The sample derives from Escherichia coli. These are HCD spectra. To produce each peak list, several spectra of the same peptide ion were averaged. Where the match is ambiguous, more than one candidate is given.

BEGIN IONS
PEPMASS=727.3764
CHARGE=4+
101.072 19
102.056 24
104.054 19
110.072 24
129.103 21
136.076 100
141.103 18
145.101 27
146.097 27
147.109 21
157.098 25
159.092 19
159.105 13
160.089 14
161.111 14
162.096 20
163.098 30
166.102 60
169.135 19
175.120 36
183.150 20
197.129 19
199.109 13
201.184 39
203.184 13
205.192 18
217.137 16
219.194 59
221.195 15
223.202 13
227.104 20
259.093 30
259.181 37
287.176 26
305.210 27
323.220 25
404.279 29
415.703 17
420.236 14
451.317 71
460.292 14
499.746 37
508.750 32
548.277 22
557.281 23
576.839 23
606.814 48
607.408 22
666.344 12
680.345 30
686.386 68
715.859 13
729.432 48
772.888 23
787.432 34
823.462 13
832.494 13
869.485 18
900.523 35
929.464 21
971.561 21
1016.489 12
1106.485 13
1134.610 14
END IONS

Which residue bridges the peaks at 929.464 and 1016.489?
Gap of 87.025 observed, consistent with residue mass 87.032 for serine (S).

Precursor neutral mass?
Neutral mass = 4 × (m/z − 1.00728) = 2905.476 Da.

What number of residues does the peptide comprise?
The peptide has 25 residues.

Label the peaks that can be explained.
175.120 [y1+ +R], 460.292 [y4+ +IAT], 686.386 [y6+ +PE], 787.432 [y7+ +T], 900.523 [y8+ +I], 971.561 [y9+ +A], 1134.610 [y10+ +Y], 420.236 [b1+ +(itraq8)-D], 557.281 [b2+ +H], 415.703 [b5++ +DTG], 929.464 [b6+ +V], 1016.489 [b7+ +S], 508.750 [b7++], 606.814 [b9++ +PV], 680.345 [b10++ +F], 715.859 [b11++ +A], 772.888 [b13++ +GG], 499.746 [b7-H2O++], 548.277 [b8-H2O++], 102.056 [imm. E], 110.072 [imm. H], 136.076 [imm. Y], 305.210 [cleaved tag]

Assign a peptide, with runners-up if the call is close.
(itraq8)-DHDTGVSPVFAGGVEYAITPEIATR
Probability correct: 99%